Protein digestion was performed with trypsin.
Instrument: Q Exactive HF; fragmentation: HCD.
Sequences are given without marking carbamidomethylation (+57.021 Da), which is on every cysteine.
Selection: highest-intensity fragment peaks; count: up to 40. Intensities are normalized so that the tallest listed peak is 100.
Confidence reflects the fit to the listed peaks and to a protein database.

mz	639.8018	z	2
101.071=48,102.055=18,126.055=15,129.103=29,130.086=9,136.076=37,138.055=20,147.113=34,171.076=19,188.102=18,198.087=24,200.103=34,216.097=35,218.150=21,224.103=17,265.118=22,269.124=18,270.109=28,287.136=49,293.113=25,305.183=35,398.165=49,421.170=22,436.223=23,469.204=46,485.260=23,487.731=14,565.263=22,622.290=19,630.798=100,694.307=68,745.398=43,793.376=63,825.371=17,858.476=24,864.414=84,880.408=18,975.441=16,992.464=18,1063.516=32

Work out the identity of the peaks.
{"a1+": 101.07, "imm E": 102.06, "y1-H2O+": 129.10, "y1-NH3+": 130.09, "y1+": 147.11, "a2+": 188.10, "b2-H2O+": 198.09, "int(AQ)": 200.10, "b2+": 216.10, "y2+": 218.15, "b3-H2O+": 269.12, "b3-NH3+": 270.11, "b3+": 287.14, "y3+": 305.18, "b4-NH3+": 398.17, "y4+": 436.22, "b5-NH3+": 469.20, "y9-H2O++": 487.73, "y5+": 565.26, "prec-H2O++": 630.80, "y6+": 694.31, "y7+": 793.38, "b8-H2O+": 825.37, "y8+": 864.41, "y9-NH3+": 975.44, "y9+": 992.46, "y10+": 1063.52}

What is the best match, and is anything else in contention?
QSAQAVEEMSAK (prob. 99%)

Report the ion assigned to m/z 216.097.
You are looking at b2+ at m/z 216.097, which corresponds to the first 2 residues (QS), charge 1+.